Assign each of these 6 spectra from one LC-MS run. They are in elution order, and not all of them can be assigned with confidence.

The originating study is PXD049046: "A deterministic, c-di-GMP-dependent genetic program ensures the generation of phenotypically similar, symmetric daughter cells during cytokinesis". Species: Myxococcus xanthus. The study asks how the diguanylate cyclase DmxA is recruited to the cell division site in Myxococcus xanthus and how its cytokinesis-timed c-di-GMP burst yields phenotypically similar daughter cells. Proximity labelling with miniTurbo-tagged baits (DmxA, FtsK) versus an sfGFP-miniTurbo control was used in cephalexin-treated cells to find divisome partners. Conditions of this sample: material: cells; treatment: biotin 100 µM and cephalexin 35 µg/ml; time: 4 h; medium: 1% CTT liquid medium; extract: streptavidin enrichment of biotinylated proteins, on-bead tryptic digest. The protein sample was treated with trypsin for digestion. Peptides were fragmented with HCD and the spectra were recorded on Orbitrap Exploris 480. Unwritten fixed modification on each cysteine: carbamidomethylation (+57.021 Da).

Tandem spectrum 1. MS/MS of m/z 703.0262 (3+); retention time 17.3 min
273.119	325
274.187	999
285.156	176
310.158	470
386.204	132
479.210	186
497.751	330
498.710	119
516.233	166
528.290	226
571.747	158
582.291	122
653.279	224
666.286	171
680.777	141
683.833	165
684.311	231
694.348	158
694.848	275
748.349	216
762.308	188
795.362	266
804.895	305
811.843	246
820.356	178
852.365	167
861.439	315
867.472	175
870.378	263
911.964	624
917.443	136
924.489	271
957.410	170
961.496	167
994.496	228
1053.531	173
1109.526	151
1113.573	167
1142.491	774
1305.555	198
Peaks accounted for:
y2	274.187
y6	795.362
y8	994.496
y8(2+)	497.751
y9	1109.526
y11(2+)	683.833
y12(2+)	748.349
y13(2+)	804.895
y14(2+)	861.439
y15(2+)	911.964
y16(2+)	961.496
b3	285.156
b4	386.204
b10	1113.573
b16(2+)	917.443
Sequences that fit:
#1 ANVTLLEKEN[Deamidated]AKYQDDVR (99%)
Modified residues: deamidation on N10
Precursor mass error: -1.2 ppm
Neutral mass: 2106.057 Da

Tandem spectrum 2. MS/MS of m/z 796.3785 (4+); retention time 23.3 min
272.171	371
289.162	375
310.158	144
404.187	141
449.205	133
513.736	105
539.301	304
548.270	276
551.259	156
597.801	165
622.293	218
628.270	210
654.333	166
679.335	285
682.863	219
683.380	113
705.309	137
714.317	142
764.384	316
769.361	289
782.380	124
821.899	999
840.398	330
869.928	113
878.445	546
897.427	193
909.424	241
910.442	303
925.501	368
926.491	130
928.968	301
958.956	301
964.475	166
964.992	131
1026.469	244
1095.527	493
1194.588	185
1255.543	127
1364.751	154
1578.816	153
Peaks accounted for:
y2	289.162
y3	404.187
y5	654.333
y6	782.380
y8	910.442
y10	1095.527
y10(2+)	548.270
y11	1194.588
y11(2+)	597.801
y12(2+)	679.335
y14(2+)	764.384
y15(2+)	821.899
y16(2+)	878.445
y17(2+)	928.968
y18(2+)	964.475
b5	551.259
b6	622.293
b7	769.361
b8	840.398
b9	897.427
b9(2+)	449.205
b10	1026.469
b10(2+)	513.736
b13	1255.543
b13(2+)	628.270
b15(2+)	714.317
y16-NH3(2+)	869.928
b15-H2O(2+)	705.309
Sequences that fit:
#1 NEVHAAFAGEGGDATLN[Deamidated]GLYVGQGAQHLDNR (90%)
Modified residues: deamidation on N17
Precursor mass error: +1.1 ppm
Neutral mass: 3181.485 Da

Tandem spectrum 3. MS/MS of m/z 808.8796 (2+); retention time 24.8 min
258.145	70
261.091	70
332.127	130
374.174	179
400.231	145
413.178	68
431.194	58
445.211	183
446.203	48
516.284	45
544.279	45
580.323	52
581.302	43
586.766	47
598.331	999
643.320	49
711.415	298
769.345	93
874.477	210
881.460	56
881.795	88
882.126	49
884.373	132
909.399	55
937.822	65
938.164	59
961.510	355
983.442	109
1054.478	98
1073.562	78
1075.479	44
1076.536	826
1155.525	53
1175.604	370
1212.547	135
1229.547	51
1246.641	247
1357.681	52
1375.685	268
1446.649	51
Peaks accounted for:
y4	413.178
y8	769.345
y9	884.373
y10	983.442
y11	1054.478
y12	1155.525
y13	1212.547
y15	1446.649
b3	258.145
Sequences that fit:
#1 AVSFGTAVDGALDHGEA (90%)
Modified residues: none
Precursor mass error: -2.0 ppm
Neutral mass: 1615.745 Da
Cleavage: one end was not made by the enzyme

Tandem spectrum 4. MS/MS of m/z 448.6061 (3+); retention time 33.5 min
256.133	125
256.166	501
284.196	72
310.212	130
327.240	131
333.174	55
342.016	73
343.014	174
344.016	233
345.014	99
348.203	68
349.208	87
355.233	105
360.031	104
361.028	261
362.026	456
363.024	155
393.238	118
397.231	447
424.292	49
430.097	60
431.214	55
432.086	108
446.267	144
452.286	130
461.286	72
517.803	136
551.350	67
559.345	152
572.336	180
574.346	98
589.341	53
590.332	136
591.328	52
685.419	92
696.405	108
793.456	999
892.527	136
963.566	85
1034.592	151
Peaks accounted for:
y3	333.174
y4	446.267
y5	559.345
y6	696.405
y7	793.456
y7(2+)	397.231
y8	892.527
y9	963.566
y10	1034.592
y10(2+)	517.803
y11(2+)	574.346
b3	310.212
b5	452.286
b6	551.350
b8(2+)	393.238
a5	424.292
internal LAA	256.166
internal VLA	284.196
internal PHI	348.203
internal VLAA	355.233
internal PHII	461.286
internal PHIIE	590.332
Sequences that fit:
#1 PVLAAVPHIIEGK (99%)
Modified residues: none
Precursor mass error: -0.6 ppm
Neutral mass: 1342.796 Da
Cleavage: one end was not made by the enzyme

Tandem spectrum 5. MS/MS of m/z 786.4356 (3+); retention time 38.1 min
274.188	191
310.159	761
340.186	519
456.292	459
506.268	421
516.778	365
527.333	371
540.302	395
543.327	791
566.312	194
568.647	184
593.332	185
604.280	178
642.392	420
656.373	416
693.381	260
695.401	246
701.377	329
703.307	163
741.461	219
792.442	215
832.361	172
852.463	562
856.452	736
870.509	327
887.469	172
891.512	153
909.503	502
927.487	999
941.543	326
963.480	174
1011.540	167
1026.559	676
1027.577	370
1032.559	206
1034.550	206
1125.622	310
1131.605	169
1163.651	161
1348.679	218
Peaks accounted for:
y4	456.292
y5	527.333
y6	656.373
y8	856.452
y9	927.487
y10	1026.559
y11	1125.622
y16(2+)	909.503
b5	540.302
y15-NH3(2+)	852.463
internal PLE	340.186
internal PLGAK[Biotin]V	792.442
Sequences that fit:
#1 LSPLEPLGAK[Biotin]VVAAEEAPALR (40%)
#2 other (60%)
Neutral mass: 2356.285 Da

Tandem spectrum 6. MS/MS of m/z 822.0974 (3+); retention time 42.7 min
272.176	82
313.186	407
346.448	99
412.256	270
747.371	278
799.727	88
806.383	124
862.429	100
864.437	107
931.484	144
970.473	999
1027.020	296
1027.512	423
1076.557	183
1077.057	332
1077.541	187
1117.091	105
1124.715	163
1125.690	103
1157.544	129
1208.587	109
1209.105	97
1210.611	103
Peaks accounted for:
y7	747.371
y9	931.484
y17(2+)	864.437
y19(2+)	970.473
y20(2+)	1027.020
y21(2+)	1076.557
b3	313.186
b4	412.256
y21(2+) iso1	1077.057
Sequences that fit:
#1 ALQVLPDDFGTLAAVALGESEAVR, carrying a sodium ion in place of a proton (+21.982 Da) at an undetermined site (40%)
#2 other (60%)
Neutral mass: 2463.270 Da